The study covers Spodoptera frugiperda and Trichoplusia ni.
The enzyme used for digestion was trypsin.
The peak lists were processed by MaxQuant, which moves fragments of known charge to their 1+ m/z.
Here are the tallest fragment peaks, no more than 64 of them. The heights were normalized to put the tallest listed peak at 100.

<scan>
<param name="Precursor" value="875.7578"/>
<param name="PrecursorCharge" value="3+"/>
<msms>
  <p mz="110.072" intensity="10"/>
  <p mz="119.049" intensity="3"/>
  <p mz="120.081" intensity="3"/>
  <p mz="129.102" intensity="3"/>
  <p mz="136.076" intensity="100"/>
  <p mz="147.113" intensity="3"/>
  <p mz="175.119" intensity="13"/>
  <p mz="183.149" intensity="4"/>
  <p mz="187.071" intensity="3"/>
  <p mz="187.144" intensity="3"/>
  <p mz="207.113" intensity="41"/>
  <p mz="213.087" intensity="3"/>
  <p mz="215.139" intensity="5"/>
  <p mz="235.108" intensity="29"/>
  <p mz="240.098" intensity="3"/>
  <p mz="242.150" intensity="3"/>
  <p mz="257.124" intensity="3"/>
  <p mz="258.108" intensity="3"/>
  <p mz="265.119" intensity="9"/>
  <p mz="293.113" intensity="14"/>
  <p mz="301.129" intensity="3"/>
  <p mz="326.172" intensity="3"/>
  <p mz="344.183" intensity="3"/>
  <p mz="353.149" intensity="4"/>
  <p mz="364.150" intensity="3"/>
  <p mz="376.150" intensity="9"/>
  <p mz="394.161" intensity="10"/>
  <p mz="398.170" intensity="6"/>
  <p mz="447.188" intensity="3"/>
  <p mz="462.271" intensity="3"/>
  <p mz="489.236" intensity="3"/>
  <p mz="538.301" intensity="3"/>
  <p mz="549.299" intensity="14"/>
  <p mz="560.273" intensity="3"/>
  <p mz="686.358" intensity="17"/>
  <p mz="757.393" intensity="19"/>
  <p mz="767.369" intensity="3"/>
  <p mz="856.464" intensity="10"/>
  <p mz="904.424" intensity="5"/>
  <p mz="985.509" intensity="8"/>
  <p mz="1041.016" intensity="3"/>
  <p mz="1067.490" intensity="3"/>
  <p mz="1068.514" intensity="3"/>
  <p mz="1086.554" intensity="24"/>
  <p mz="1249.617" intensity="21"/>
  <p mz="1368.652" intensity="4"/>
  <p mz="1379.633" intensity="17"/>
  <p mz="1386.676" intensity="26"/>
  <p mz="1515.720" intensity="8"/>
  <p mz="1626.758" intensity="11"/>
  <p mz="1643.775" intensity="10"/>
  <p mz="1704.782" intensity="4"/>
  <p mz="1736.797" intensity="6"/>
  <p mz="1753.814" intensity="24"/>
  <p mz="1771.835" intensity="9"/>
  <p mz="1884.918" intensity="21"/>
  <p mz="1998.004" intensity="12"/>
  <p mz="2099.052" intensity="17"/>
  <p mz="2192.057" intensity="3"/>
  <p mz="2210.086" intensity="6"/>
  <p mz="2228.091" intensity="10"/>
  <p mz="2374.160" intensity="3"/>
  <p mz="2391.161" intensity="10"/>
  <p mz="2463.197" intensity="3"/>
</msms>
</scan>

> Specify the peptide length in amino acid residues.
22 residues in total.

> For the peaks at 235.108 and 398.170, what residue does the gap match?
Gap: 163.062 | Match: tyrosine (Y) | Residue mass: 163.063

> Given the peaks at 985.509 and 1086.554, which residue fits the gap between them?
The spacing comes out at 101.045. That corresponds to threonine (T), residue mass 101.048.

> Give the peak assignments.
110.07 imm. H
136.08 imm. Y
175.12 y1
187.14 internal-TL-CO
207.11 a2
215.14 internal-TL
235.11 b2
240.10 internal-QE-H2O
242.15 internal-LQ
257.12 internal-QQ
258.11 internal-QE
265.12 internal-YT
293.11 internal-YE
301.13 internal-HY
326.17 internal-ETL-H2O
344.18 internal-ETL
364.15 internal-AYE
376.15 internal-YET-H2O
394.16 internal-YET
398.17 b3
462.27 y4
549.30 y5
686.36 y6
757.39 y7
856.46 y8
985.51 y9
1041.02 y18-H2O 2+
1086.55 y10
1249.62 y11
1386.68 y12
1515.72 y13
1626.76 y14-NH3
1643.78 y14
1753.81 y15-H2O
1771.84 y15
1884.92 y16
1998.00 y17
2099.05 y18
2210.09 y19-H2O
2228.09 y19
2391.16 y20

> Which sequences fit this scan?
1) YAYETLLQQEHYTEVAHSTSVR - 0.99

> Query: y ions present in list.
y1, y4, y5, y6, y7, y8, y9, y10, y11, y12, y13, y14, y15, y16, y17, y18, y19 and y20.